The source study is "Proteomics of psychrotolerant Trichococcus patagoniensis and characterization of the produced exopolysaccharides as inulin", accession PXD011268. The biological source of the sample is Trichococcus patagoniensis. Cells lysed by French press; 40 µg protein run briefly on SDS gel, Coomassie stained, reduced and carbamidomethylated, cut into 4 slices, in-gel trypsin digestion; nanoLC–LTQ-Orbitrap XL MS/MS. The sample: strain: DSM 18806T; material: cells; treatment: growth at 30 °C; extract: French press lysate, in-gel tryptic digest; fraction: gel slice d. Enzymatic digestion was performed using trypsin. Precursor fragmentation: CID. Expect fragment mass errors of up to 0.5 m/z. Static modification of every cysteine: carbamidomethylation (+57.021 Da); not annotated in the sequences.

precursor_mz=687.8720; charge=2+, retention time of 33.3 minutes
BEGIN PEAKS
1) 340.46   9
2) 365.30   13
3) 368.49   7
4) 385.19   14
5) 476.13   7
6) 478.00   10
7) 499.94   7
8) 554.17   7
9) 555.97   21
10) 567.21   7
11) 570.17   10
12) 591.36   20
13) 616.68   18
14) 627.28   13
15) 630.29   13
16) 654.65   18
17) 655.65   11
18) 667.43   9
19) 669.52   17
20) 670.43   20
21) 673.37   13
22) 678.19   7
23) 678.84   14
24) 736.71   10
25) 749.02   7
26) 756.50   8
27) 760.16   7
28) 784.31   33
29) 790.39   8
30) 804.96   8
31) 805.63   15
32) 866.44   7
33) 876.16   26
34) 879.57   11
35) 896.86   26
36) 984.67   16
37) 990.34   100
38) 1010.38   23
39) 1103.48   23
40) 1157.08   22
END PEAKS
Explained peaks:
365.30	y3
385.19	b4
478.00	y4
570.17	b6
591.36	y5
616.68	y11++
673.37	y6-NH3
678.84	p-H2O++
784.31	b8
876.16	y8
990.34	y9
1010.38	b10
1103.48	y10
Peptide: AAEINADVILM(ox)AK
Certainty: very high
Calculated mass: 1373.7225 Da; Cleavages seen: 8 of 12; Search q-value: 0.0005; Stretches of unproven order: D7-V8, M11-K13